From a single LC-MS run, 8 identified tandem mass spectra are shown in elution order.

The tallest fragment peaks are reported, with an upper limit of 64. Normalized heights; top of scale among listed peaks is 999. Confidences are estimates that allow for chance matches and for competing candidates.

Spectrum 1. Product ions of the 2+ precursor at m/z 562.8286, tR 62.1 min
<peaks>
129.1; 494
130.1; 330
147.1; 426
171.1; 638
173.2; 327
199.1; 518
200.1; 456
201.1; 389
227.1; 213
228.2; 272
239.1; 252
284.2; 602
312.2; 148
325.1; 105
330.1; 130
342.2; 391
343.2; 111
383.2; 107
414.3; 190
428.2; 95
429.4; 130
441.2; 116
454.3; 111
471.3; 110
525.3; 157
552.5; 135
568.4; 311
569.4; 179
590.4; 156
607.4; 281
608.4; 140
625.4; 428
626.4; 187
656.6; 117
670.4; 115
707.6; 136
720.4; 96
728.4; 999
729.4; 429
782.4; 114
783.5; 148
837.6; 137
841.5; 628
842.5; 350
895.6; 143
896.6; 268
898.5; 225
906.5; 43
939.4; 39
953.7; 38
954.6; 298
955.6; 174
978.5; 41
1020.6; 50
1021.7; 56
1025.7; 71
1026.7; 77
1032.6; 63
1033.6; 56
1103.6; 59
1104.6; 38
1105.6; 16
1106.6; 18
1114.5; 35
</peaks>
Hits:
1) VALLCGPPGLGK 0.90
Fragment assignments:
<peaks>
129.1; 494 [y1-H2O]
130.1; 330 [n/a]
147.1; 426 [y1]
171.1; 638 [b2]
173.2; 327 [n/a]
199.1; 518 [n/a]
200.1; 456 [n/a]
201.1; 389 [n/a]
227.1; 213 [n/a]
228.2; 272 [n/a]
239.1; 252 [n/a]
284.2; 602 [b3]
312.2; 148 [n/a]
325.1; 105 [n/a]
330.1; 130 [n/a]
342.2; 391 [n/a]
343.2; 111 [n/a]
383.2; 107 [n/a]
414.3; 190 [n/a]
428.2; 95 [n/a]
429.4; 130 [n/a]
441.2; 116 [n/a]
454.3; 111 [y5-NH3]
471.3; 110 [y5]
525.3; 157 [n/a]
552.5; 135 [n/a]
568.4; 311 [y6]
569.4; 179 [n/a]
590.4; 156 [n/a]
607.4; 281 [y7-H2O]
608.4; 140 [n/a]
625.4; 428 [y7]
626.4; 187 [y7 M+1]
656.6; 117 [n/a]
670.4; 115 [n/a]
707.6; 136 [n/a]
720.4; 96 [n/a]
728.4; 999 [y8]
729.4; 429 [y8 M+1]
782.4; 114 [n/a]
783.5; 148 [n/a]
837.6; 137 [n/a]
841.5; 628 [y9]
842.5; 350 [y9 M+1]
895.6; 143 [n/a]
896.6; 268 [n/a]
898.5; 225 [n/a]
906.5; 43 [n/a]
939.4; 39 [n/a]
953.7; 38 [n/a]
954.6; 298 [y10]
955.6; 174 [y10 M+1]
978.5; 41 [b11]
1020.6; 50 [n/a]
1021.7; 56 [n/a]
1025.7; 71 [y11]
1026.7; 77 [n/a]
1032.6; 63 [n/a]
1033.6; 56 [n/a]
1103.6; 59 [n/a]
1104.6; 38 [n/a]
1105.6; 16 [n/a]
1106.6; 18 [n/a]
1114.5; 35 [n/a]
</peaks>

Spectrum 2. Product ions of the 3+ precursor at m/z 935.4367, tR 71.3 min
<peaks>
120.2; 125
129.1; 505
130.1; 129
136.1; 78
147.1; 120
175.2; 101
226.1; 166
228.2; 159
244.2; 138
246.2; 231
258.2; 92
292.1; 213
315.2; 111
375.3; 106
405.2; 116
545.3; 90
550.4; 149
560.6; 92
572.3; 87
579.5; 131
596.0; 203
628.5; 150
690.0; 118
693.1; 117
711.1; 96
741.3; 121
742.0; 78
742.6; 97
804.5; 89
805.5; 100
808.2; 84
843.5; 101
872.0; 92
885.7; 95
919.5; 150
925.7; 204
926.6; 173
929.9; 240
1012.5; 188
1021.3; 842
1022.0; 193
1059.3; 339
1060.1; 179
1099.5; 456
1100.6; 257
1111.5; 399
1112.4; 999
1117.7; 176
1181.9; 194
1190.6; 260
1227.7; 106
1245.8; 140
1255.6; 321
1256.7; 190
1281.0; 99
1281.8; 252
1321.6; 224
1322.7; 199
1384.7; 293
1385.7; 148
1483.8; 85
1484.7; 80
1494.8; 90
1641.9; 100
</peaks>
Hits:
1) DKAQETMDSLAMVEGVSSCQDLYRK 0.90
Fragment assignments:
<peaks>
120.2; 125 [n/a]
129.1; 505 [y1-H2O]
130.1; 129 [n/a]
136.1; 78 [immonium Y]
147.1; 120 [y1]
175.2; 101 [n/a]
226.1; 166 [b2-H2O]
228.2; 159 [n/a]
244.2; 138 [b2]
246.2; 231 [n/a]
258.2; 92 [n/a]
292.1; 213 [n/a]
315.2; 111 [b3]
375.3; 106 [n/a]
405.2; 116 [n/a]
545.3; 90 [n/a]
550.4; 149 [y9++]
560.6; 92 [b10++]
572.3; 87 [b5]
579.5; 131 [y4]
596.0; 203 [b11++]
628.5; 150 [y11++]
690.0; 118 [n/a]
693.1; 117 [y12++]
711.1; 96 [b13++]
741.3; 121 [n/a]
742.0; 78 [n/a]
742.6; 97 [y13++]
804.5; 89 [b7 or y6-H2O]
805.5; 100 [y6-NH3]
808.2; 84 [y14++]
843.5; 101 [y15++]
872.0; 92 [n/a]
885.7; 95 [n/a]
919.5; 150 [b8]
925.7; 204 [n/a]
926.6; 173 [n/a]
929.9; 240 [n/a]
1012.5; 188 [y8]
1021.3; 842 [n/a]
1022.0; 193 [n/a]
1059.3; 339 [n/a]
1060.1; 179 [n/a]
1099.5; 456 [y9]
1100.6; 257 [y9 M+1]
1111.5; 399 [n/a]
1112.4; 999 [n/a]
1117.7; 176 [n/a]
1181.9; 194 [y21++]
1190.6; 260 [b11]
1227.7; 106 [n/a]
1245.8; 140 [y22++]
1255.6; 321 [y11]
1256.7; 190 [y11 M+1]
1281.0; 99 [y23++]
1281.8; 252 [n/a]
1321.6; 224 [b12]
1322.7; 199 [b12 M+1]
1384.7; 293 [y12]
1385.7; 148 [y12 M+1]
1483.8; 85 [y13]
1484.7; 80 [y13 M+1]
1494.8; 90 [n/a]
1641.9; 100 [n/a]
</peaks>

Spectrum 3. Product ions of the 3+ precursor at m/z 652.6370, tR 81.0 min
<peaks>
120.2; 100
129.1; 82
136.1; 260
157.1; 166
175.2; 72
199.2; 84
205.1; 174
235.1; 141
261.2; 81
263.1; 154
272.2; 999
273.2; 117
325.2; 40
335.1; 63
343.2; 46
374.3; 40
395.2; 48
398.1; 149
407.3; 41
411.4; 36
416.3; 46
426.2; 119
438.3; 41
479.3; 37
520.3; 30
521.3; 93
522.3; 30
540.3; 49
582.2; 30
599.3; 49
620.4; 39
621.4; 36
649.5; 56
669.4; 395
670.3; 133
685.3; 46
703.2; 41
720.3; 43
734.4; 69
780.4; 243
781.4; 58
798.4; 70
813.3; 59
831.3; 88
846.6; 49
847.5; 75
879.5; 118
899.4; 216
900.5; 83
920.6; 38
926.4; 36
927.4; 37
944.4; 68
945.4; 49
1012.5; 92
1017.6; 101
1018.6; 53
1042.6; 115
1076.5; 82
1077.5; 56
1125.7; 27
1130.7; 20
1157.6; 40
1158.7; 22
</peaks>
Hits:
1) TMGFCYQILTEPNADPR 0.90
Fragment assignments:
<peaks>
120.2; 100 [immonium F]
129.1; 82 [n/a]
136.1; 260 [immonium Y]
157.1; 166 [y1-H2O]
175.2; 72 [y1]
199.2; 84 [n/a]
205.1; 174 [a2]
235.1; 141 [n/a]
261.2; 81 [n/a]
263.1; 154 [n/a]
272.2; 999 [y2]
273.2; 117 [n/a]
325.2; 40 [n/a]
335.1; 63 [n/a]
343.2; 46 [n/a]
374.3; 40 [n/a]
395.2; 48 [n/a]
398.1; 149 [n/a]
407.3; 41 [n/a]
411.4; 36 [n/a]
416.3; 46 [n/a]
426.2; 119 [n/a]
438.3; 41 [n/a]
479.3; 37 [n/a]
520.3; 30 [b9-H2O++]
521.3; 93 [n/a]
522.3; 30 [n/a]
540.3; 49 [b5]
582.2; 30 [n/a]
599.3; 49 [n/a]
620.4; 39 [n/a]
621.4; 36 [n/a]
649.5; 56 [n/a]
669.4; 395 [y6]
670.3; 133 [y6 M+1]
685.3; 46 [b6-H2O]
703.2; 41 [b6]
720.3; 43 [n/a]
734.4; 69 [n/a]
780.4; 243 [y7-H2O]
781.4; 58 [n/a]
798.4; 70 [y7]
813.3; 59 [b7-H2O]
831.3; 88 [b7]
846.6; 49 [n/a]
847.5; 75 [n/a]
879.5; 118 [n/a]
899.4; 216 [y8]
900.5; 83 [y8 M+1]
920.6; 38 [n/a]
926.4; 36 [b8-H2O]
927.4; 37 [b8-NH3]
944.4; 68 [b8]
945.4; 49 [b8 M+1]
1012.5; 92 [y9]
1017.6; 101 [n/a]
1018.6; 53 [n/a]
1042.6; 115 [n/a]
1076.5; 82 [n/a]
1077.5; 56 [n/a]
1125.7; 27 [y10]
1130.7; 20 [n/a]
1157.6; 40 [n/a]
1158.7; 22 [n/a]
</peaks>

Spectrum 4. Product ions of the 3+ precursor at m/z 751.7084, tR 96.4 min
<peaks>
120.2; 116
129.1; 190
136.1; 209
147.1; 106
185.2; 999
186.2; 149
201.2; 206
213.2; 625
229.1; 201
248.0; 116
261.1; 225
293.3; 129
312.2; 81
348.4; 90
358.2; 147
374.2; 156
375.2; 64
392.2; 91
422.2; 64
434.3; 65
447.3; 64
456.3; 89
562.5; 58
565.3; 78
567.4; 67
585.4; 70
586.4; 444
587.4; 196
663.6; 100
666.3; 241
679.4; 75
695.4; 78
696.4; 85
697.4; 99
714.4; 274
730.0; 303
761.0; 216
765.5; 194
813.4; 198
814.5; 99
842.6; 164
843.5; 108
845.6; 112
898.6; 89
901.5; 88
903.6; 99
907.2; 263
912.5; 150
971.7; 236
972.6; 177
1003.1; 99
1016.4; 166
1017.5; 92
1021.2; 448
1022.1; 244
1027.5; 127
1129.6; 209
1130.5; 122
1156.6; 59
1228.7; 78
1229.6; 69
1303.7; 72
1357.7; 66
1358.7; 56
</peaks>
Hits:
1) LVVEEYYEVLDHCSSILNK 0.90
Fragment assignments:
<peaks>
120.2; 116 [n/a]
129.1; 190 [y1-H2O]
136.1; 209 [immonium Y]
147.1; 106 [y1]
185.2; 999 [a2]
186.2; 149 [n/a]
201.2; 206 [n/a]
213.2; 625 [b2]
229.1; 201 [n/a]
248.0; 116 [n/a]
261.1; 225 [y2]
293.3; 129 [n/a]
312.2; 81 [b3]
348.4; 90 [n/a]
358.2; 147 [n/a]
374.2; 156 [y3]
375.2; 64 [n/a]
392.2; 91 [n/a]
422.2; 64 [n/a]
434.3; 65 [n/a]
447.3; 64 [n/a]
456.3; 89 [n/a]
562.5; 58 [n/a]
565.3; 78 [y10++]
567.4; 67 [n/a]
585.4; 70 [n/a]
586.4; 444 [n/a]
587.4; 196 [n/a]
663.6; 100 [n/a]
666.3; 241 [n/a]
679.4; 75 [y12++]
695.4; 78 [n/a]
696.4; 85 [n/a]
697.4; 99 [n/a]
714.4; 274 [y18+++]
730.0; 303 [n/a]
761.0; 216 [y13++]
765.5; 194 [n/a]
813.4; 198 [n/a]
814.5; 99 [n/a]
842.6; 164 [y14++]
843.5; 108 [n/a]
845.6; 112 [n/a]
898.6; 89 [n/a]
901.5; 88 [y8]
903.6; 99 [n/a]
907.2; 263 [y15++]
912.5; 150 [n/a]
971.7; 236 [y16++]
972.6; 177 [n/a]
1003.1; 99 [n/a]
1016.4; 166 [y9]
1017.5; 92 [y9 M+1]
1021.2; 448 [y17++]
1022.1; 244 [n/a]
1027.5; 127 [n/a]
1129.6; 209 [y10]
1130.5; 122 [y10 M+1]
1156.6; 59 [n/a]
1228.7; 78 [y11]
1229.6; 69 [y11 M+1]
1303.7; 72 [n/a]
1357.7; 66 [y12]
1358.7; 56 [y12 M+1]
</peaks>

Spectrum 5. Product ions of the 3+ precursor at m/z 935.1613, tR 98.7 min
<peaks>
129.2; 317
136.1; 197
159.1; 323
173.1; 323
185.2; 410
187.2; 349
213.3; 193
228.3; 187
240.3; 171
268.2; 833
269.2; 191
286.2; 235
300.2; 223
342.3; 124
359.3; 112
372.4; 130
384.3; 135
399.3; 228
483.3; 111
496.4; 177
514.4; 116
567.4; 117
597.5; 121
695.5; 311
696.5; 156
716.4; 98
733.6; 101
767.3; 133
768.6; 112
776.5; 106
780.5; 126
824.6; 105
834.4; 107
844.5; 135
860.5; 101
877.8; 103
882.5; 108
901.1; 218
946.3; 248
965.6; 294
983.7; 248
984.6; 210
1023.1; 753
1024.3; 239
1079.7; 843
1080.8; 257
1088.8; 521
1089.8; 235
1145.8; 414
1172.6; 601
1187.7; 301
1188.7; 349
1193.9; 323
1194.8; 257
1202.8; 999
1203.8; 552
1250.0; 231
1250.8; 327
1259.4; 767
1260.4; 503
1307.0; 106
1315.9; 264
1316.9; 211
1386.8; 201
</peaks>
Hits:
1) ATILDLSCNKLTTLPSDFCGLTHLVK 0.90
Fragment assignments:
<peaks>
129.2; 317 [y1-H2O]
136.1; 197 [n/a]
159.1; 323 [n/a]
173.1; 323 [b2]
185.2; 410 [n/a]
187.2; 349 [n/a]
213.3; 193 [n/a]
228.3; 187 [n/a]
240.3; 171 [n/a]
268.2; 833 [b3-H2O]
269.2; 191 [n/a]
286.2; 235 [b3]
300.2; 223 [n/a]
342.3; 124 [y3-NH3]
359.3; 112 [y3]
372.4; 130 [n/a]
384.3; 135 [y7++]
399.3; 228 [b4]
483.3; 111 [n/a]
496.4; 177 [y4]
514.4; 116 [b5]
567.4; 117 [n/a]
597.5; 121 [y5]
695.5; 311 [n/a]
696.5; 156 [n/a]
716.4; 98 [n/a]
733.6; 101 [n/a]
767.3; 133 [y7]
768.6; 112 [n/a]
776.5; 106 [n/a]
780.5; 126 [n/a]
824.6; 105 [n/a]
834.4; 107 [n/a]
844.5; 135 [n/a]
860.5; 101 [n/a]
877.8; 103 [n/a]
882.5; 108 [n/a]
901.1; 218 [n/a]
946.3; 248 [n/a]
965.6; 294 [n/a]
983.7; 248 [n/a]
984.6; 210 [n/a]
1023.1; 753 [n/a]
1024.3; 239 [n/a]
1079.7; 843 [n/a]
1080.8; 257 [n/a]
1088.8; 521 [y20++]
1089.8; 235 [n/a]
1145.8; 414 [y21++]
1172.6; 601 [b11]
1187.7; 301 [n/a]
1188.7; 349 [n/a]
1193.9; 323 [n/a]
1194.8; 257 [n/a]
1202.8; 999 [n/a]
1203.8; 552 [n/a]
1250.0; 231 [n/a]
1250.8; 327 [n/a]
1259.4; 767 [y23++]
1260.4; 503 [n/a]
1307.0; 106 [n/a]
1315.9; 264 [n/a]
1316.9; 211 [n/a]
1386.8; 201 [n/a]
</peaks>

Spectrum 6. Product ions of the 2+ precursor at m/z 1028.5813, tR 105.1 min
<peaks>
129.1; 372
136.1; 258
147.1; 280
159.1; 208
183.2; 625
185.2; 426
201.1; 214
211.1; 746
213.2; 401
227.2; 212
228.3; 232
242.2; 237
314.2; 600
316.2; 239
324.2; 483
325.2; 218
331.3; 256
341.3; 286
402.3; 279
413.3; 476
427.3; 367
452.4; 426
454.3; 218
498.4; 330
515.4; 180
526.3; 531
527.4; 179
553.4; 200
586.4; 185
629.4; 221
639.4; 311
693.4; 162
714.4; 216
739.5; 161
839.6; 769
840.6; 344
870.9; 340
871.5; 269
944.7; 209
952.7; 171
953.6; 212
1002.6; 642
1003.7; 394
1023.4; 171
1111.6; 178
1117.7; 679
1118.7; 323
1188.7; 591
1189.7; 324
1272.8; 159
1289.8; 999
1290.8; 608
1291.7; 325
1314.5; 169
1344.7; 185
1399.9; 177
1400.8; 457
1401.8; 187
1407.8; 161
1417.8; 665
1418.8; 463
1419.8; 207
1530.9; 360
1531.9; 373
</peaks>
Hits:
1) VLCPIIQTADYPINLAAIK 0.90
Fragment assignments:
<peaks>
129.1; 372 [y1-H2O]
136.1; 258 [immonium Y]
147.1; 280 [y1]
159.1; 208 [n/a]
183.2; 625 [n/a]
185.2; 426 [a2]
201.1; 214 [n/a]
211.1; 746 [n/a]
213.2; 401 [b2]
227.2; 212 [n/a]
228.3; 232 [n/a]
242.2; 237 [y2-H2O]
314.2; 600 [n/a]
316.2; 239 [b3]
324.2; 483 [n/a]
325.2; 218 [n/a]
331.3; 256 [y3]
341.3; 286 [n/a]
402.3; 279 [y4]
413.3; 476 [b4]
427.3; 367 [n/a]
452.4; 426 [n/a]
454.3; 218 [n/a]
498.4; 330 [a5 or y5-NH3]
515.4; 180 [y5]
526.3; 531 [b5]
527.4; 179 [b5 M+1]
553.4; 200 [n/a]
586.4; 185 [n/a]
629.4; 221 [y6]
639.4; 311 [b6]
693.4; 162 [n/a]
714.4; 216 [n/a]
739.5; 161 [a7]
839.6; 769 [y8]
840.6; 344 [y8 M+1]
870.9; 340 [y16++]
871.5; 269 [n/a]
944.7; 209 [n/a]
952.7; 171 [n/a]
953.6; 212 [n/a]
1002.6; 642 [y9]
1003.7; 394 [y9 M+1]
1023.4; 171 [n/a]
1111.6; 178 [n/a]
1117.7; 679 [y10]
1118.7; 323 [y10 M+1]
1188.7; 591 [y11]
1189.7; 324 [y11 M+1]
1272.8; 159 [y12-NH3]
1289.8; 999 [y12]
1290.8; 608 [y12 M+1]
1291.7; 325 [n/a]
1314.5; 169 [n/a]
1344.7; 185 [n/a]
1399.9; 177 [y13-H2O or a13]
1400.8; 457 [n/a]
1401.8; 187 [n/a]
1407.8; 161 [n/a]
1417.8; 665 [y13]
1418.8; 463 [y13 M+1]
1419.8; 207 [n/a]
1530.9; 360 [y14]
1531.9; 373 [y14 M+1]
</peaks>

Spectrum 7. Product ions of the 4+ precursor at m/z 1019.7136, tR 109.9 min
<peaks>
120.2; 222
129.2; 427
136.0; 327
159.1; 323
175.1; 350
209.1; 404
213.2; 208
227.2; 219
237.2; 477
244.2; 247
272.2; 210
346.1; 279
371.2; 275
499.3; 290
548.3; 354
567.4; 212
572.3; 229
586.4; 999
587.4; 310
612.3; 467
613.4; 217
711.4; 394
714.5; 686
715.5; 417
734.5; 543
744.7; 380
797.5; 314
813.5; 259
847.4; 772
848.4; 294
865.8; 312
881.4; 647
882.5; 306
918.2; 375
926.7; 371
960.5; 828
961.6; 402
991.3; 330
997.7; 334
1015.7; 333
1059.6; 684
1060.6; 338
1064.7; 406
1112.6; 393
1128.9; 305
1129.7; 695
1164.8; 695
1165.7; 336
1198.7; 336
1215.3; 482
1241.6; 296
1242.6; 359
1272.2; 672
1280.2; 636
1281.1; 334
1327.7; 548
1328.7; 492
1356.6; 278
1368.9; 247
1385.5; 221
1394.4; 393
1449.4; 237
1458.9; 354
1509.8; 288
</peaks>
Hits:
1) YGSSHTDVIVTEDENTAEFFLQHVDSACVFWNASTR 0.90
Fragment assignments:
<peaks>
120.2; 222 [immonium F]
129.2; 427 [n/a]
136.0; 327 [immonium Y]
159.1; 323 [immonium W]
175.1; 350 [y1]
209.1; 404 [n/a]
213.2; 208 [n/a]
227.2; 219 [n/a]
237.2; 477 [n/a]
244.2; 247 [n/a]
272.2; 210 [n/a]
346.1; 279 [y3-NH3]
371.2; 275 [n/a]
499.3; 290 [n/a]
548.3; 354 [y5]
567.4; 212 [n/a]
572.3; 229 [n/a]
586.4; 999 [n/a]
587.4; 310 [n/a]
612.3; 467 [n/a]
613.4; 217 [n/a]
711.4; 394 [n/a]
714.5; 686 [n/a]
715.5; 417 [n/a]
734.5; 543 [y6]
744.7; 380 [n/a]
797.5; 314 [n/a]
813.5; 259 [n/a]
847.4; 772 [b8]
848.4; 294 [b8 M+1]
865.8; 312 [n/a]
881.4; 647 [y7]
882.5; 306 [y7 M+1]
918.2; 375 [n/a]
926.7; 371 [n/a]
960.5; 828 [b9]
961.6; 402 [b9 M+1]
991.3; 330 [n/a]
997.7; 334 [n/a]
1015.7; 333 [n/a]
1059.6; 684 [b10]
1060.6; 338 [b10 M+1]
1064.7; 406 [y18++]
1112.6; 393 [n/a]
1128.9; 305 [n/a]
1129.7; 695 [n/a]
1164.8; 695 [y20++]
1165.7; 336 [n/a]
1198.7; 336 [n/a]
1215.3; 482 [y21++]
1241.6; 296 [y11]
1242.6; 359 [b22++]
1272.2; 672 [y22++]
1280.2; 636 [n/a]
1281.1; 334 [n/a]
1327.7; 548 [n/a]
1328.7; 492 [n/a]
1356.6; 278 [y12]
1368.9; 247 [n/a]
1385.5; 221 [n/a]
1394.4; 393 [y24++]
1449.4; 237 [n/a]
1458.9; 354 [y25++]
1509.8; 288 [n/a]
</peaks>

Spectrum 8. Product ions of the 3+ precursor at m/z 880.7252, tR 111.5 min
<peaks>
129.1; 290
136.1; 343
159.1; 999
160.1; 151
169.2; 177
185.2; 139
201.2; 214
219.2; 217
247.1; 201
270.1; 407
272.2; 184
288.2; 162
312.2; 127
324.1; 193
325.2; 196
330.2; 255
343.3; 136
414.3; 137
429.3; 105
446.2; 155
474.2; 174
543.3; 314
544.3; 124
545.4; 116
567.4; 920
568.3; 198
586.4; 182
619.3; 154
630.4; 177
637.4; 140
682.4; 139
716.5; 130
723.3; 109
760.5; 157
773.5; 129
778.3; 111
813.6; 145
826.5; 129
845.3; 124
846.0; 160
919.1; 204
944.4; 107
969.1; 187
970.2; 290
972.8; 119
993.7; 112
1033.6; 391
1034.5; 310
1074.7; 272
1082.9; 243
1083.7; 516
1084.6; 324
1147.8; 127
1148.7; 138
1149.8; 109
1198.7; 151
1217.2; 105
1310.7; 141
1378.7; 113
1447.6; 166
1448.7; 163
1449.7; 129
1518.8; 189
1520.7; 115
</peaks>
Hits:
1) SSLWPMTFGLACCAVEMMHMAAPR 0.90
Fragment assignments:
<peaks>
129.1; 290 [n/a]
136.1; 343 [n/a]
159.1; 999 [immonium W]
160.1; 151 [n/a]
169.2; 177 [n/a]
185.2; 139 [n/a]
201.2; 214 [n/a]
219.2; 217 [n/a]
247.1; 201 [n/a]
270.1; 407 [b3-H2O]
272.2; 184 [y2]
288.2; 162 [b3]
312.2; 127 [n/a]
324.1; 193 [n/a]
325.2; 196 [y3-H2O]
330.2; 255 [n/a]
343.3; 136 [y3]
414.3; 137 [y4]
429.3; 105 [n/a]
446.2; 155 [a4]
474.2; 174 [b4]
543.3; 314 [a5]
544.3; 124 [n/a]
545.4; 116 [n/a]
567.4; 920 [n/a]
568.3; 198 [n/a]
586.4; 182 [n/a]
619.3; 154 [n/a]
630.4; 177 [n/a]
637.4; 140 [n/a]
682.4; 139 [y6]
716.5; 130 [y13-H2O++]
723.3; 109 [y20+++]
760.5; 157 [n/a]
773.5; 129 [n/a]
778.3; 111 [n/a]
813.6; 145 [y7]
826.5; 129 [n/a]
845.3; 124 [n/a]
846.0; 160 [y16++]
919.1; 204 [n/a]
944.4; 107 [y8]
969.1; 187 [n/a]
970.2; 290 [y18++]
972.8; 119 [n/a]
993.7; 112 [n/a]
1033.6; 391 [n/a]
1034.5; 310 [n/a]
1074.7; 272 [n/a]
1082.9; 243 [n/a]
1083.7; 516 [y20++]
1084.6; 324 [n/a]
1147.8; 127 [n/a]
1148.7; 138 [n/a]
1149.8; 109 [n/a]
1198.7; 151 [n/a]
1217.2; 105 [n/a]
1310.7; 141 [n/a]
1378.7; 113 [n/a]
1447.6; 166 [n/a]
1448.7; 163 [n/a]
1449.7; 129 [n/a]
1518.8; 189 [n/a]
1520.7; 115 [y14]
</peaks>

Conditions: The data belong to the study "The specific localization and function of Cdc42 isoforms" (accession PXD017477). Sample origin: Homo sapiens. The study asks whether the two splice isoforms of CDC42, the ubiquitous (CDC42u) and the brain isoform (CDC42b), bind different partners. GFP-tagged constitutively active forms of each isoform, and a GFP-only control, were expressed in HEK cells and pulled down with GFP-Trap beads. Co-precipitated proteins were identified by LC-MS/MS with 4 replicates per condition. Conditions of this sample: strain: HEK; material: cell lysate; extract: GFP-Trap immunoprecipitation, on-bead trypsin/LysC digest; time: 2 days after transfection. Proteins were subjected to digestion with trypsin. Tandem mass spectra were obtained on Orbitrap Fusion by means of HCD fragmentation. MS2 resolution: low (0.5 m/z tolerance).